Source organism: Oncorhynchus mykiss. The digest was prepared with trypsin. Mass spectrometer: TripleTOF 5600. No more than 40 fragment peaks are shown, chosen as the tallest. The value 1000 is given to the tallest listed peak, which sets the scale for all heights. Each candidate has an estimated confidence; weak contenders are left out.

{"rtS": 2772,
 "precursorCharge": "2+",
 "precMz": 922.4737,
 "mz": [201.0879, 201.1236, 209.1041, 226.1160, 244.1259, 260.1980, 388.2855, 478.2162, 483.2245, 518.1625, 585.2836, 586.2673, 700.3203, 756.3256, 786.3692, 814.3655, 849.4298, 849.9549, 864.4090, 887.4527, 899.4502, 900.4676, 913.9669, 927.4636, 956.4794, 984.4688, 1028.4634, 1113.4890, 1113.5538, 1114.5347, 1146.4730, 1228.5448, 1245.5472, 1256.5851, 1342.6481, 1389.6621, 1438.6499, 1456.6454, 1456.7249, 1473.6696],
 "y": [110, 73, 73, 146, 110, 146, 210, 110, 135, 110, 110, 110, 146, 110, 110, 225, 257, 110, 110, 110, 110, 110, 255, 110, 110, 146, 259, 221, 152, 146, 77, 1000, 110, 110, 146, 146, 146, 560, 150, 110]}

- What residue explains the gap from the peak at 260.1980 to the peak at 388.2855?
  For a gap of 128.0875, the match is lysine (K), with residue mass 128.0950.

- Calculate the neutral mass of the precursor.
  1842.933 Da; that is (m/z − 1.00728) times 2.

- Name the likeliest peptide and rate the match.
  AEVERDNLGEDLDKLK (0.99)

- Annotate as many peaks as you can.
  - y2, 260.20
- y3, 388.29
- b2, 201.09
- b6, 700.32
- b7, 814.37
- b8, 927.46
- b9, 984.47
- b11, 1228.54
- b13, 1456.65
- b15^2, 849.43
- y8-NH3, 900.47
- b13-H2O, 1438.65
- a7, 786.37
- a8, 899.45
- a9, 956.48
- precursor-NH3^2, 913.97

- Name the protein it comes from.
  IF rod domain-containing protein (A0A8K9V9S7), residues 189 to 204; number of other genes with the same peptide: 3.

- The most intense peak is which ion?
  The peak at m/z 1228.5448 is the ion b11, which here means the first 11 residues (AEVERDNLGED), charge 1+.

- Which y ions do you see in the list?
  y2 and y3.

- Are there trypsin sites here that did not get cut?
  Missed after R5 and K14; count 2.